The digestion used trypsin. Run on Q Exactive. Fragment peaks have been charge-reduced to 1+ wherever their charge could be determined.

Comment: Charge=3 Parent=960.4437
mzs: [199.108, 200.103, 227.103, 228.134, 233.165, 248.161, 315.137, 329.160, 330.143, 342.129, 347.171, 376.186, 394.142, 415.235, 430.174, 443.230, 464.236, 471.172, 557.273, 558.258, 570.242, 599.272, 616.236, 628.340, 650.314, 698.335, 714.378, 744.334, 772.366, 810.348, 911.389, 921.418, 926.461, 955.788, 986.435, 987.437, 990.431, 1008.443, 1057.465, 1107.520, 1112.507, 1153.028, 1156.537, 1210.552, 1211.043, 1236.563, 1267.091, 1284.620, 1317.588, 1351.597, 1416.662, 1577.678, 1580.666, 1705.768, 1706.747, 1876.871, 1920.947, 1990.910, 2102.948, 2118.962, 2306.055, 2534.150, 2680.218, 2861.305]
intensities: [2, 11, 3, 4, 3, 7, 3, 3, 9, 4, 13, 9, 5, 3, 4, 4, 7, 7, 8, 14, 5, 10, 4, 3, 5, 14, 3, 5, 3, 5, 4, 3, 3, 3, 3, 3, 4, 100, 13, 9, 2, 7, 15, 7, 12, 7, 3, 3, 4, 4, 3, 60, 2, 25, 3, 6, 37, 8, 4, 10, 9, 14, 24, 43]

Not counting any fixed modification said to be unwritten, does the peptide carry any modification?
Yes, specifically carbamidomethylation on C19.

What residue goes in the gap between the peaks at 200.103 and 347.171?
Gap of 147.068 observed, consistent with residue mass 147.068 for phenylalanine (F).

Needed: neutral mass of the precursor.
With 1.00728 as the proton mass, (m/z − 1.00728) × 3 = 2878.309 Da.

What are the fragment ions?
248.161 y(2) +TK | 464.236 y(4) +SE | 650.314 y(5) +W | 810.348 y(6) +C[Carbamidomethyl] | 911.389 y(7) +T | 1008.443 y(8) +P | 1107.520 y(9) +V | 1236.563 y(10) +E | 1351.597 y(11) +D | 1577.678 y(13) +PE | 1705.768 y(14) +K | 1990.910 y(17) +DAV | 2118.962 y(18) +Q | 1153.028 y(19)²⁺ +W | 1210.552 y(20)²⁺ +D | 1267.091 y(21)²⁺ +L | 2680.218 y(22) +F | 200.103 b(2) +QA | 347.171 b(3) +F | 990.431 y(8)-H2O | 329.160 b(3)-H2O | 330.143 b(3)-NH3 | 443.230 b(4)-NH3 | 557.273 b(5)-H2O | 558.258 b(5)-NH3 | 744.334 b(6)-NH3 | 986.435 b(8)-H2O | 987.437 b(8)-NH3 | 1057.465 b(9)-H2O | 1156.537 b(10)-H2O | 1284.620 b(11)-H2O | 199.108 internal PT | 227.103 internal PE | 342.129 internal PED | 376.186 internal FLD | 430.174 internal DWQ | 471.172 internal PEDE | 570.242 internal PEDEV

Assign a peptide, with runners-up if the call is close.
QAFLDWQDAVKPEDEVPTC[Carbamidomethyl]WSETK
Confidence in the match: near certain, 99%

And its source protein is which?
Dynein heavy chain, cytoplasmic (NEMVEDRAFT_v1g241316, A7RXA1), residues 3955 to 3978.

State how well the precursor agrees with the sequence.
From the calculated m/z, 960.4446, an error of -0.9 ppm follows.

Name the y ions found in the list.
y2, y4, y5, y6, y7, y8, y9, y10, y11, y13, y14, y17, y18, y19, y20, y21 and y22.

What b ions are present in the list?
b2 and b3.